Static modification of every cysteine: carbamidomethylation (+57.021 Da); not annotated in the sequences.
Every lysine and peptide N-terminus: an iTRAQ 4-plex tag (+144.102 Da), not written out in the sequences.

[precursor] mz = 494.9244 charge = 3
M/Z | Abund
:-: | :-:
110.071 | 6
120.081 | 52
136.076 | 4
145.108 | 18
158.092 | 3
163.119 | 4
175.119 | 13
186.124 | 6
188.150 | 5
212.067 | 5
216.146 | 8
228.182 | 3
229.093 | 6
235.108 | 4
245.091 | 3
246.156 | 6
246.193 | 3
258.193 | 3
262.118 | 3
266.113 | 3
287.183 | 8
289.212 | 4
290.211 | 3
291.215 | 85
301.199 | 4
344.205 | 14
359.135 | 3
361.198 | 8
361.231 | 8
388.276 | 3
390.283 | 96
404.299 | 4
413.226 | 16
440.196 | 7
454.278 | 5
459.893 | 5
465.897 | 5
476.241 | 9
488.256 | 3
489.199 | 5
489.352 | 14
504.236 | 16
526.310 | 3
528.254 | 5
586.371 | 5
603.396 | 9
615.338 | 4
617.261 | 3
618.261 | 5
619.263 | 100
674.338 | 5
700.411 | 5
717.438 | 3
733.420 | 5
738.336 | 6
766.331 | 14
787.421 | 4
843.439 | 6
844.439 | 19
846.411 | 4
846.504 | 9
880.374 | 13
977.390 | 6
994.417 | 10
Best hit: AAGCDFNNVVK (0.99)
Modifications: only the fixed ones | Matched intensity: 70% | Bonds covered: 10 of 10 | From protein: 2-iminobutanoate/2-iminopropanoate deaminase (Rida, P52760) | Taxon: Mus musculus | Order not fixed by the main ion series: none
Labelled peaks:
* 120.081 = imm(F)
* 145.108 = cleaved tag
* 188.150 = a1
* 216.146 = b1
* 229.093 = int(NN)
* 262.118 = int(FN)
* 287.183 = b2
* 291.215 = y1
* 344.205 = b3
* 390.283 = y2
* 476.241 = a4
* 489.352 = y3
* 504.236 = b4
* 586.371 = y4-NH3
* 603.396 = y4
* 619.263 = b5
* 700.411 = y5-NH3
* 717.438 = y5
* 738.336 = a6
* 766.331 = b6
* 880.374 = b7
* 977.390 = b8-NH3
* 994.417 = b8

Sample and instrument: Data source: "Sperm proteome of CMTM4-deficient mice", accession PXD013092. The sample originates from Mus musculus. Digestion was done with trypsin. Tandem mass spectra were obtained on Q Exactive.